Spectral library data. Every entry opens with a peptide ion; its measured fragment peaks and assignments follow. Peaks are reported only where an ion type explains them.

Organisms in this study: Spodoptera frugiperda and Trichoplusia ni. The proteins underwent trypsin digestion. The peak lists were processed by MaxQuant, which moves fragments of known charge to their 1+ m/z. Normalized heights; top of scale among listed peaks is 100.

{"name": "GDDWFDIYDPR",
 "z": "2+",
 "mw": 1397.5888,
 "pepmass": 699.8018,
 "x": [120.081, 136.076, 159.092, 173.056, 175.119, 272.172, 274.118, 302.114, 550.260, 621.230, 778.380, 925.447],
 "intensity": [4, 3, 22, 4, 6, 100, 4, 5, 3, 3, 19, 27],
 "ion": ["imm(F)", "imm(Y)", "imm(W)", "b2", "y1", "y2", "int DW-CO", "int DW", "y4", "b5", "y6", "y7"]}
P(correct): 99%